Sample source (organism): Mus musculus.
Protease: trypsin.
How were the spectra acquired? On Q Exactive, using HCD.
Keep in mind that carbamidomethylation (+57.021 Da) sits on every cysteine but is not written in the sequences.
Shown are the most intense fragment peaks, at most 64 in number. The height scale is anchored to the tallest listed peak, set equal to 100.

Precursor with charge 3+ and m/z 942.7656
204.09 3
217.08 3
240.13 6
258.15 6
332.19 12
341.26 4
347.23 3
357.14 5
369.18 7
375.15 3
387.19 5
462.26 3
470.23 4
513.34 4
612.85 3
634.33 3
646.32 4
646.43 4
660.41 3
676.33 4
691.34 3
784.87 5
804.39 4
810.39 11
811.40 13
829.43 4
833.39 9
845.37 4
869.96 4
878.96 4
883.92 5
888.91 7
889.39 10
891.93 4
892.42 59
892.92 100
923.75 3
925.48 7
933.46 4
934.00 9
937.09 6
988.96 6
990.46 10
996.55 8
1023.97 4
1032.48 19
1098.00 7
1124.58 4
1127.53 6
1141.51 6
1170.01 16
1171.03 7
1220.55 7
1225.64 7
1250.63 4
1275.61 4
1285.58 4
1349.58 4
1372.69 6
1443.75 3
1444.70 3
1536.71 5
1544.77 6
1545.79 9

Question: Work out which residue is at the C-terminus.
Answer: The residue is lysine (K).

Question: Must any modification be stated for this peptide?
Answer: No, none to report.

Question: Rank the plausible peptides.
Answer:
1. LGSETGSMSSISSAEQFHWQTQDGQK (almost certain, 99%)

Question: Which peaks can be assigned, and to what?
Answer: 332.19 y3 | 676.33 y6 | 804.39 y7 | 990.46 y8 | 1127.53 y9 | 845.37 y14^2+ | 888.91 y15^2+ | 988.96 y17^2+ | 1032.48 y18^2+ | 1098.00 y19^2+ | 1141.51 y20^2+ | 1170.01 y21^2+ | 1220.55 y22^2+ | 258.15 b3 | 387.19 b4 | 1023.97 y18-NH3^2+ | 240.13 b3-H2O | 369.18 b4-H2O | 470.23 b5-H2O | 937.09 prec-NH3^3+ | 375.15 internal GSET
Likely co-fragmented peptide: KVITAFNDGLNHLDSLK, charge 2, m/z 943.02; its peaks: 341.26 b3 | 462.26 y4 | 513.34 b5 | 660.41 b6 | 996.55 y9 | 1372.69 y12 | 1544.77 y14